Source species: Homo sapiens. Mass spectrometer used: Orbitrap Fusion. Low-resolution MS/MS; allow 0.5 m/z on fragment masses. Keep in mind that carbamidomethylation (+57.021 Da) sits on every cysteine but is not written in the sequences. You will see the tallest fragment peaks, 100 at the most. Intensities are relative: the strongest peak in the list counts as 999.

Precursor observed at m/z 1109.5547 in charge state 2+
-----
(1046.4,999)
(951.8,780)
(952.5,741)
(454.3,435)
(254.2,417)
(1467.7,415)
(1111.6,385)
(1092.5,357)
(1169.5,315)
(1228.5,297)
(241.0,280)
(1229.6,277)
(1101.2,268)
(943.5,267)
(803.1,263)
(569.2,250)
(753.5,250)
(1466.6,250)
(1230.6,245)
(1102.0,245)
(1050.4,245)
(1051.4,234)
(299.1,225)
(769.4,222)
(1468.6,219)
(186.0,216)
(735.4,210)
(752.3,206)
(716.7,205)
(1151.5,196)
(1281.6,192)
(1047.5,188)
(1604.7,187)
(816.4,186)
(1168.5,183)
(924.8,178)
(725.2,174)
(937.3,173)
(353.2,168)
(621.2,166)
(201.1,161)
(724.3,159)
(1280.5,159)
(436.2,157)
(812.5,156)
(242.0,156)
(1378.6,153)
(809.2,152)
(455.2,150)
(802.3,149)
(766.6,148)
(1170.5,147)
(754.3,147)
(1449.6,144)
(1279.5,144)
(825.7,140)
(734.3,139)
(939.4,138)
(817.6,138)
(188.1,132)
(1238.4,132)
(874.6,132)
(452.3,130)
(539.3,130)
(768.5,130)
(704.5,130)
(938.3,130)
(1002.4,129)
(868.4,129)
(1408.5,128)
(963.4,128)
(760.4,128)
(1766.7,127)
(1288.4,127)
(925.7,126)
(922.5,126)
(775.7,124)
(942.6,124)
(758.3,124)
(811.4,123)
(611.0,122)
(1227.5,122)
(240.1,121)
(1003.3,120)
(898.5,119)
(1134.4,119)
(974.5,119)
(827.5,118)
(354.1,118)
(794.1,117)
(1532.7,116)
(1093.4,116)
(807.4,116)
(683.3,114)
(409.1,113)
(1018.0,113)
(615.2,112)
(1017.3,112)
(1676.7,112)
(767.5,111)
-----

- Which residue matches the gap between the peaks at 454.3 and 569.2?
  Gap 114.9: aspartate (D), residue mass 115.0.

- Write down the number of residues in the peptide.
  Length: 21 residues.

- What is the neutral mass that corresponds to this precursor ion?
  Result 2217.095 Da; calc: (m/z − 1.00728) × 2.

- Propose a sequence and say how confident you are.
  GAGM(+15.99)PGQHGQITQQELDTVVK(+8.01) - 0.99

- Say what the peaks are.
  y(2) (254.2), y(3) (353.2), y(4) (454.3), y(5) (569.2), y(7) (811.4), y(8) (939.4), y(10) (1168.5), y(11) (1281.6), y(13) (1466.6), y(17)^2 (943.5), b(3) (186.0), b(7) (615.2), b(8) (752.3), b(9) (809.2), b(10) (937.3), b(11) (1050.4), b(12) (1151.5), b(13) (1279.5), y(4)-H2O (436.2), y(8)-NH3 (922.5), b(12)-NH3 (1134.4), a(8) (724.3), b(8)-H2O or y(13)^2 (734.3), y(4) iso1 (455.2), b(10) iso1 (938.3)

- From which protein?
  Protein ERGIC-53 (LMAN1, P49257), residues 374 to 394.

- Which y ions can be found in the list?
  y2, y3, y4, y5, y7, y8, y10, y11, y13 and y17.